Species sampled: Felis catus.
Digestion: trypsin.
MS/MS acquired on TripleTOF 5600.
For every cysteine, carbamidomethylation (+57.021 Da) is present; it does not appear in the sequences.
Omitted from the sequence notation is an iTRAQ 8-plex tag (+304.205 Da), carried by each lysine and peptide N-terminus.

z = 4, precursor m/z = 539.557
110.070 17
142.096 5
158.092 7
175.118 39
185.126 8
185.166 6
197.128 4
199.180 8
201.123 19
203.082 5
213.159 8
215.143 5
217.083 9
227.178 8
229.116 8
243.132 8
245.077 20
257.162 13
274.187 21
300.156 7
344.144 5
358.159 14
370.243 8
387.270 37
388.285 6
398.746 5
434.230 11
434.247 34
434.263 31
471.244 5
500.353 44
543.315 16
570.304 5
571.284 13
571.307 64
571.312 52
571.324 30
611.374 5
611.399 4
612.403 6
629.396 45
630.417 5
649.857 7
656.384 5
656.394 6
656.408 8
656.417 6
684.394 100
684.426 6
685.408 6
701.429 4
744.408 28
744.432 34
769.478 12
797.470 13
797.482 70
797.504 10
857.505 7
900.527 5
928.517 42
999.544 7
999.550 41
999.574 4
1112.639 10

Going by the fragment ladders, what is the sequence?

The neutral mass of the precursor (m/z 539.557, 4+) is 2154.199 Da.

For the y series, read from the C-terminus and start from water plus a proton (19.018):
y1 175.118: +156.100 = R
y2 274.187: +99.069 = V
y3 387.270: +113.083 = L/I
y4 500.353: +113.083 = L/I
y5 629.396: +129.043 = E
y7 857.505: +228.109 = possibly D + L/I, or E + V, or M + P (order not shown)
MH+ minus the last y ion: 1297.70 = a gap that this step does not resolve

The b series goes from the N-terminus, and its starting value is a proton (1.007):
b2 571.312: +570.305 = possibly E + H, after taking off the terminal +304.21 (order not shown)
b3 684.394: +113.082 = L/I
b4 797.482: +113.088 = L/I
b5 928.517: +131.035 = M
b6 999.550: +71.033 = A
b7 1112.639: +113.089 = L/I

Given the precursor mass, the b ion at 1112.639 and the y ion at 857.505 break bonds that are 186.07 apart: possibly W, or A + D, or E + G (order not shown)

These singly charged ions give only part of the sequence: [570.305]LLMAL[186.07][228.109]ELLVR. L = Leu or Ile.

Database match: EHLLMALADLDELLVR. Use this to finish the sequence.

The gap of 570.305 is (itraq8)-EH, calculated 570.307.
The gap of 186.07 is AD, calculated 186.064.
The gap of 228.109 is LD, calculated 228.111.
Calculated mass 2154.203 Da; observed 2154.199 Da.

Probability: 99%
Marked peaks: 175.12 = y1 +R; 274.19 = y2 +V; 387.27 = y3 +L; 500.35 = y4 +L; 629.40 = y5 +E; 857.51 = y7 +LD; 571.31 = b2 +EH; 684.39 = b3 +L; 797.48 = b4 +L; 928.52 = b5 +M; 999.55 = b6 +A; 1112.64 = b7 +L; 649.86 = b9 2+ +AD; 158.09 = y1-NH3; 257.16 = y2-NH3; 370.24 = y3-NH3; 543.32 = a2; 656.41 = a3; 900.53 = a5; 185.13 = int(AL); 185.17 = int(LV-CO); 201.12 = int(DL-CO); 213.16 = int(LV); 217.08 = int(DE-CO); 229.12 = int(DL); 243.13 = int(EL); 245.08 = int(DE); 300.16 = int(LAD); 344.14 = int(DLD); 358.16 = int(LDE); 471.24 = int(LDEL); 110.07 = imm H